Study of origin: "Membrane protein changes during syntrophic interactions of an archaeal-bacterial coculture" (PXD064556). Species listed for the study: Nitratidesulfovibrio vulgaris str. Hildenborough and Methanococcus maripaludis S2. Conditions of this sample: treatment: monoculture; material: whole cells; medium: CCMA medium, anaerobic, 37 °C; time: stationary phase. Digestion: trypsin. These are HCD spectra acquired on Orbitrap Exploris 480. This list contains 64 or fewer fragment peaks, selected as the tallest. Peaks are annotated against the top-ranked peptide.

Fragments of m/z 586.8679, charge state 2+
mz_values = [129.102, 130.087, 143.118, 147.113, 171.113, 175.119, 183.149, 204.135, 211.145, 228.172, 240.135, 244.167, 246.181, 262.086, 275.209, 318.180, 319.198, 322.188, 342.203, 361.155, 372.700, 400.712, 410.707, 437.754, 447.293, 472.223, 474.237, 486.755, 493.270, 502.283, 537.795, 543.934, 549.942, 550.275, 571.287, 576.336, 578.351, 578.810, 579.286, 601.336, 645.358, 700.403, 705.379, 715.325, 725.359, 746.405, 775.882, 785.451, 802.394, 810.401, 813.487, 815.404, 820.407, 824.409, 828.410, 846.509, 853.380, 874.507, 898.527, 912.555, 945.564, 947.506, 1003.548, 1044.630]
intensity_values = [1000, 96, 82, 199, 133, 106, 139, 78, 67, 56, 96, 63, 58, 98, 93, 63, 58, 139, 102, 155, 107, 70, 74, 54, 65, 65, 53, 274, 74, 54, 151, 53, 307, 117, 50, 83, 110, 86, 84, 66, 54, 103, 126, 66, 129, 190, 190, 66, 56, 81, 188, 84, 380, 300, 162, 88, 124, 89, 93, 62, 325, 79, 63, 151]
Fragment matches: 129.10 = y1-H2O; 130.09 = y1-NH3; 147.11 = y1; 211.15 = b2-NH3; 228.17 = b2; 275.21 = y2; 578.35 = precursor-NH3++; 785.45 = b7; 898.53 = b8; 945.56 = y8; 1044.63 = y9
First choice: KVVEDTIIKK
Assignment confidence: confident, 99%
Mods: none
Error: +3.1 ppm
Intensity explained: 28%
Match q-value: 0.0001
Neutral mass: 1171.721 Da
Stretches of unproven order: V3-I7
Likely co-fragmented peptide: VAEKTDVLNGK/2 at m/z 587.33, with 171.11 = b2; 204.14 = y2; 318.18 = y3; 645.36 = y6; 746.41 = y7; 874.51 = y8; 1003.55 = y9